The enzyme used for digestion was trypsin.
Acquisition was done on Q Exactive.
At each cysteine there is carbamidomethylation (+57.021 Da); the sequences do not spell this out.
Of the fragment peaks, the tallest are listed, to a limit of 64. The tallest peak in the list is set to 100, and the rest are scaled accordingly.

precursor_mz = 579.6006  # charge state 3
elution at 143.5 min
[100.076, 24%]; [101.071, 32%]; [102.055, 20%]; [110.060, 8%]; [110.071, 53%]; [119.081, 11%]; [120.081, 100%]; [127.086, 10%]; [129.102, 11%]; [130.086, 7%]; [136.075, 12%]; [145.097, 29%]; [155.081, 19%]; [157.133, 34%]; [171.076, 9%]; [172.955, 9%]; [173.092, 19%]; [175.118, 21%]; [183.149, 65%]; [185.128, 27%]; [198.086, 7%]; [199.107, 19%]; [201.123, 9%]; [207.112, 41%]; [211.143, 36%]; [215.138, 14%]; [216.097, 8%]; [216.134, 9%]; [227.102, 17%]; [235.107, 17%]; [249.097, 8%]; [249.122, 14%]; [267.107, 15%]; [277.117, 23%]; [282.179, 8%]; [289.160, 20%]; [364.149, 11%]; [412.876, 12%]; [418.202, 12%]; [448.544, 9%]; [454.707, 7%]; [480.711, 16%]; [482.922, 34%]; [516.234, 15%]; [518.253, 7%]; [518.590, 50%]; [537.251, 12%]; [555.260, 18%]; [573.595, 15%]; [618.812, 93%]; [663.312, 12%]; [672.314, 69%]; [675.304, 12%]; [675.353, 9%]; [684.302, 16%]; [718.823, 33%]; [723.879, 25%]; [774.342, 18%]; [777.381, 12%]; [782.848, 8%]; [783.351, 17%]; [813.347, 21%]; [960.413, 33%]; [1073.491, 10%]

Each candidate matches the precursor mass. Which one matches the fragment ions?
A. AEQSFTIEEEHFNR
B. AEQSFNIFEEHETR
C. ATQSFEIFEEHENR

Final answer: C, ATQSFEIFEEHENR. Ion types: b and y; matched: 7 for A, 1 for B and 15 for C.

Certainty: near certain
Matched peaks: 175.118: y1, 289.160: y2, 418.202: y3, 555.260: y4, 684.302: y5, 813.347: y6, 960.413: y7, 480.711: y7²⁺, 1073.491: y8, 537.251: y8²⁺, 675.304: y10²⁺, 718.823: y11²⁺, 782.848: y12²⁺, 173.092: b2, 777.381: b7, 774.342: y12-NH3²⁺, 155.081: b2-H2O, 145.097: a2, 573.595: precursor-H2O³⁺, 364.149: int SFE, 101.071: Q immonium, 102.055: E immonium, 110.071: H immonium, 120.081: F immonium